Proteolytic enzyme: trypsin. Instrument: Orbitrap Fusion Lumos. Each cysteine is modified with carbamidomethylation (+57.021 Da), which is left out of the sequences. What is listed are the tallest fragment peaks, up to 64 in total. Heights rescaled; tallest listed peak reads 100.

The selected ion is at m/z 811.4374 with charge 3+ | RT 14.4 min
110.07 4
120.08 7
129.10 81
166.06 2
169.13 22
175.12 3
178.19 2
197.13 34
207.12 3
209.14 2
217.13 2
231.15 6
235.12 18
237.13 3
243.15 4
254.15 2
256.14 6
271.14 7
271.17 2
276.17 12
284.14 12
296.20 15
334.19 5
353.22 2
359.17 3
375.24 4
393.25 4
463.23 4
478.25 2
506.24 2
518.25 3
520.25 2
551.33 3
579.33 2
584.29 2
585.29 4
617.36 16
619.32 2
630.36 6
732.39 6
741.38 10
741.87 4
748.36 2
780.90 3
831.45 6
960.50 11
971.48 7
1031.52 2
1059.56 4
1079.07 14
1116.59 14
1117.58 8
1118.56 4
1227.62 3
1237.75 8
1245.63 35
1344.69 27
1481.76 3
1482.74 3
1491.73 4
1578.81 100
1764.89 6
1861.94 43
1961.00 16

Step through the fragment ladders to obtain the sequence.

For precursor m/z 811.4374 and charge 3+: neutral mass 2431.290 Da.

y ions: C-terminus first, starting mass water plus a proton (19.018):
y1 175.12: +156.10 = R
y3 375.24: +200.12 = a mass that would fit L/I + S, or T + V
y5 617.36: +242.12 = a mass that would fit E + L/I, or K + N, or N + Q
y6 732.39: +115.03 = D
y7 831.45: +99.06 = V
y8 960.50: +129.05 = E
y9 1059.56: +99.06 = V
y10 1116.59: +57.03 = G
y11 1245.63: +129.04 = E
y12 1344.69: +99.06 = V
y13 1481.76: +137.07 = H
y14 1578.81: +97.05 = P
y15 1764.89: +186.08 = W
y16 1861.94: +97.05 = P
y17 1961.00: +99.06 = V
Difference between MH+ and the last y ion: 471.30 = a stretch that the mass alone does not identify

These singly charged ions give only part of the sequence: (471.30 Da)VPWPHVEGVEVD(242.12 Da)(200.12 Da)R.

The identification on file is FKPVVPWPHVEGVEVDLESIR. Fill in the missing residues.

471.30 = FKPV (calculated 471.285)
242.12 = LE (calculated 242.127)
200.12 = SI (calculated 200.116)
Its calculated mass is 2431.290 Da, and the precursor gives 2431.290.

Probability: 99%
Matched peaks: 110.07 immonium H, 120.08 immonium F, 169.13 internal PV-CO, 175.12 y1, 197.13 internal PV, 207.12 internal PH-CO, 209.14 internal HV-CO, 235.12 internal PH, 237.13 internal HV, 256.14 internal PW-CO, 271.17 y2-NH3, 276.17 b2, 284.14 internal PW, 296.20 internal PVV, 334.19 internal PHV, 375.24 y3, 393.25 internal PVVP, 463.23 internal PHVE, 518.25 internal PWPH, 520.25 internal PHVEG, 617.36 y5, 732.39 y6, 741.38 y13++, 780.90 y14-H2O++, 831.45 y7, 960.50 y8, 1059.56 y9, 1079.07 y19++, 1116.59 y10, 1227.62 y11-H2O, 1245.63 y11, 1344.69 y12, 1481.76 y13, 1578.81 y14, 1764.89 y15, 1861.94 y16, 1961.00 y17